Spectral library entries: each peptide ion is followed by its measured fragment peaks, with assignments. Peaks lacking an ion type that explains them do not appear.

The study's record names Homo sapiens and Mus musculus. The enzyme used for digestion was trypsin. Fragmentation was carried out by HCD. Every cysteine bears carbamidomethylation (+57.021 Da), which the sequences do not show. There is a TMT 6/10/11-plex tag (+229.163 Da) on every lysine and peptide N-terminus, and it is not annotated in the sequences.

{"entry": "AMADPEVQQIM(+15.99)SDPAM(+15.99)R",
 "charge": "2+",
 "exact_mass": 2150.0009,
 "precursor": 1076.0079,
 "mz_values": [426.245, 618.310, 230.170, 490.243, 432.247, 301.207, 844.404, 503.282, 943.468, 175.119, 273.212, 1597.765, 1071.532, 1199.573, 1044.001, 404.251, 1661.760, 473.216, 472.231, 628.303, 326.172, 158.092],
 "intensity_values": [100, 98, 27, 21, 19, 17, 13, 11, 11, 10, 9, 8, 8, 7, 6, 5, 3, 3, 3, 3, 2, 2],
 "ann": ["y4-CH4SO", "b4", "whole tag", "y4", "b2", "b1", "b6", "b3", "b7", "y1", "a1", "b13-CH4SO", "b8", "b9", "precursor-CH4SO 2+", "a2", "b13", "y4-NH3", "y4-H2O", "y6-CH4SO", "int PEV", "y1-NH3"]}
Est. probability: 0.99

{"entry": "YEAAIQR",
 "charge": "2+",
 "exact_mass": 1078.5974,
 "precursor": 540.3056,
 "mz_values": [664.351, 175.119, 230.170, 593.314, 777.434, 558.337, 522.277, 286.151, 687.379, 393.234, 636.356, 158.092, 365.239, 749.439, 531.795, 494.281, 487.299, 303.177, 242.150, 531.300, 399.235, 565.319, 136.076, 112.087, 416.262, 272.125, 470.275, 157.108, 157.133, 385.207, 669.372, 256.165, 285.166, 185.128],
 "intensity_values": [100, 64, 42, 39, 35, 25, 24, 22, 17, 14, 9, 9, 9, 7, 6, 6, 6, 6, 5, 5, 5, 4, 4, 4, 4, 3, 2, 2, 2, 2, 2, 1, 1, 1],
 "ann": ["b4", "y1", "whole tag", "b3", "b5", "y5", "b2", "y2-NH3", "y6", "b1", "a4", "y1-NH3", "a1", "a5", "precursor-NH3 2+", "a2", "y4", "y2", "int IQ", "precursor-H2O 2+", "y3-NH3", "a3", "immonium Y", "immonium R-NH3", "y3", "int EAA", "y4-NH3", "y1-H2O", "int AI-CO", "int EAAI", "y6-H2O", "int AAI", "y2-H2O", "int AI"]}
Est. probability: 0.99

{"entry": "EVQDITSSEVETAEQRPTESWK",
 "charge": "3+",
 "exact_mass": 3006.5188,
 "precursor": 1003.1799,
 "mz_values": [701.364, 230.170, 359.212, 976.525, 458.278, 1154.579, 331.217, 376.275, 630.846, 814.447, 649.383, 1098.037, 586.337, 997.505, 781.909, 915.494, 781.409, 1218.594, 430.285, 895.965, 1154.081, 1212.094, 562.354, 1276.119, 1097.537, 343.160, 1017.001, 895.464, 244.091, 1071.543, 1446.699, 1115.593, 1267.109, 1089.547, 1016.502, 1200.598, 1047.011, 778.428, 1317.666, 558.337, 1325.153, 1211.597, 1275.619, 201.122, 879.474, 229.117, 958.505, 1690.847, 1561.797, 622.339, 845.933, 357.176, 258.109, 240.098, 997.168, 621.845, 730.881, 984.510, 1145.570],
 "intensity_values": [100, 78, 76, 45, 34, 33, 32, 32, 30, 25, 22, 22, 21, 20, 17, 14, 14, 14, 14, 13, 13, 13, 13, 13, 11, 10, 9, 9, 8, 7, 7, 6, 6, 6, 6, 6, 5, 5, 5, 5, 5, 5, 5, 4, 4, 4, 4, 4, 4, 4, 4, 4, 4, 4, 3, 3, 3, 3, 3],
 "ann": ["b4", "whole tag", "b1", "y6", "b2", "y18 2+ iso1", "a1", "y1", "y8 2+", "b5", "y3", "y17 2+ iso1", "b3", "precursor-NH3 3+", "y11 2+ iso1", "b6", "y11 2+", "b9", "a2", "y13 2+ iso1", "y18 2+", "y19 2+ iso1", "y2", "y20 2+ iso1", "y17 2+", "int VQD", "b16 2+ iso1", "y13 2+", "int QD", "b8-H2O", "b11", "y7-NH3", "y20-NH3 2+", "b8", "b16 2+", "b9-H2O", "y16 2+", "y4", "b10", "a3", "y21 2+", "y19 2+", "y20 2+", "int DI-CO", "y5", "int DI", "y6-H2O", "y12", "y11", "y8-NH3 2+", "y12 2+", "int QDI", "int EQ", "int EQ-H2O", "precursor-H2O 3+", "y8-H2O 2+", "y10 2+", "b7-H2O", "y18-NH3 2+"]}
Est. probability: 0.99

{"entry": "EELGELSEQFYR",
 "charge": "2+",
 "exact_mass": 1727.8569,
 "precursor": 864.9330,
 "mz_values": [230.169, 488.253, 175.118, 787.400, 359.211, 331.217, 321.154, 856.434, 900.487, 601.341, 460.261, 120.080, 573.342, 136.075, 658.363, 613.310, 158.092, 1116.563, 1244.616, 829.384, 1554.732, 338.182, 468.218, 300.155],
 "intensity_values": [100, 63, 58, 53, 52, 27, 26, 22, 21, 18, 18, 18, 17, 15, 14, 14, 14, 12, 12, 12, 12, 10, 9, 9],
 "ann": ["whole tag", "b2", "y1", "b5", "b1", "a1", "y2-NH3", "precursor-NH3 2+", "b6", "b3", "a2", "immonium F", "a3", "immonium Y", "b4", "y4", "y1-NH3", "b8", "b9", "y6", "b11", "y2", "y3-NH3", "int ELG"]}
Est. probability: 0.99

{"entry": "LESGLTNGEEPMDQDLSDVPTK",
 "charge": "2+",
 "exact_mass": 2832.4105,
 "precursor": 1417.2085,
 "mz_values": [574.375, 673.443, 230.169, 1259.627, 1130.582, 376.275, 616.349, 472.296, 729.433, 830.472, 988.579, 701.440, 343.254, 944.516, 587.208, 559.326, 315.259, 477.322],
 "intensity_values": [100, 42, 40, 34, 24, 23, 22, 22, 19, 17, 17, 14, 12, 12, 9, 8, 7, 6],
 "ann": ["y3", "y4", "whole tag", "b10", "b9", "y1", "b4", "b2", "b5", "b6", "y7", "a5", "b1", "b7", "int PMDQD", "b3", "a1", "y2"]}
Est. probability: 0.99

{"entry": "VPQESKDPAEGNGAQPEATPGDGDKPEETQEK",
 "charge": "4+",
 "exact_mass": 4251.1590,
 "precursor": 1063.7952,
 "mz_values": [230.170, 329.239, 621.859, 723.914, 301.244, 944.489, 914.477, 809.938, 1089.563, 1143.580, 984.015, 376.276, 770.424, 1242.710, 919.987, 298.140, 734.425, 884.467, 505.319, 1030.531, 1887.957, 995.013, 1446.816, 863.467, 227.102, 683.387, 633.377, 1618.867, 855.952, 1059.543, 399.187, 442.157, 355.162, 1308.643, 1059.791, 705.904, 1134.570, 798.938, 226.119, 560.324, 1097.068, 199.107, 992.501, 1505.726, 935.480, 975.507, 911.481, 1071.550, 630.000, 564.343, 895.963],
 "intensity_values": [100, 64, 59, 51, 47, 35, 34, 34, 25, 23, 19, 14, 14, 13, 11, 10, 8, 8, 7, 7, 7, 6, 6, 6, 6, 6, 5, 5, 5, 5, 5, 4, 4, 4, 4, 4, 4, 4, 4, 3, 3, 3, 3, 3, 3, 3, 3, 3, 2, 2, 2],
 "ann": ["whole tag", "b1", "b7 2+", "y8 2+", "a1", "y13 2+", "int PQESKD", "y10 2+", "y7", "y17 2+", "b15 2+", "y1", "b5", "b7", "b14 2+", "int PAE", "y4", "b13 2+", "y2", "y15 2+", "y13", "y14 2+", "y8", "y5", "int PE", "b4", "y3", "y10", "b12 2+", "precursor-NH3 4+", "int PEAT", "int PGDGD", "int PQE", "y31 3+", "precursor-NH3 4+ iso1", "b9 2+", "y17-H2O 2+", "b11 2+", "int PQ", "int SKD", "b17 2+", "int TP", "y6", "y25 2+", "y13-H2O 2+", "b15-NH3 2+", "b14-NH3 2+", "y7-H2O", "y13 3+", "b6 2+", "y12 2+"]}
Est. probability: 0.99